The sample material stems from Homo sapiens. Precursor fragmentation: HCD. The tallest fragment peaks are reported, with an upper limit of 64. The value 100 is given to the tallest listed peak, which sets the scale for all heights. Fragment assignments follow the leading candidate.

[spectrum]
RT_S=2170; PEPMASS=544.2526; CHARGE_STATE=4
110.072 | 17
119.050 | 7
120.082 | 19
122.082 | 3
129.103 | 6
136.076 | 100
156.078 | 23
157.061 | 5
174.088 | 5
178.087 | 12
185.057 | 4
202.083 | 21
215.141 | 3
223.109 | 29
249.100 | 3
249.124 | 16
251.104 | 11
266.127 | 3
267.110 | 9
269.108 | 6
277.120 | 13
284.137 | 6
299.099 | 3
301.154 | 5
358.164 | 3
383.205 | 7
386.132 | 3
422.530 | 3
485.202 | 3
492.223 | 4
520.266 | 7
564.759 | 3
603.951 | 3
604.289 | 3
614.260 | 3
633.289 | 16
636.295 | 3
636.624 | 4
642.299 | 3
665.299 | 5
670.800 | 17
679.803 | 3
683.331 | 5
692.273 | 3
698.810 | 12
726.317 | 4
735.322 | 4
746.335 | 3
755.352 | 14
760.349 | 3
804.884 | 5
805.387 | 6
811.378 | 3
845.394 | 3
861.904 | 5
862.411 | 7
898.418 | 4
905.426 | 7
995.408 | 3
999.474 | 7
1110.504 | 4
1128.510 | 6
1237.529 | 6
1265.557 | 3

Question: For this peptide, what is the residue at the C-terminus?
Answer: It is histidine (H).

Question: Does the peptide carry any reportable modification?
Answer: The answer is no.

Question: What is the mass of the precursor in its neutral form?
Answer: The calculation (m/z − 1.00728) × 4 returns 2172.981 Da.

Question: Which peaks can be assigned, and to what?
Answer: 156.08 y1 +H; 284.14 y2 +Q; 383.21 y3 +V; 520.27 y4 +H; 683.33 y5 +Y; 811.38 y6 +Q; 898.42 y7 +S; 999.47 y8 +T; 1128.51 y9 +E; 564.76 y9++; 1265.56 y10 +H; 633.29 y10++; 422.53 y10+++; 698.81 y11++ +M; 755.35 y12++ +I; 804.88 y13++ +V; 861.90 y14++ +N; 905.43 y15++ +S; 603.95 y15+++; 251.10 b2 +YS; 665.30 b6; 746.34 b13++; 266.13 y2-H2O; 267.11 y2-NH3; 1110.50 y9-H2O; 223.11 a2; 174.09 int SN-CO; 202.08 int SN; 269.11 int MH; 301.15 int SNV; 110.07 immonium H; 136.08 immonium Y; 604.29 y15+++ isotope; 805.39 y13++ isotope; 862.41 y14++ isotope

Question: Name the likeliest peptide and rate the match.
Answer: YSNSNVIMHETSQYHVQH [high]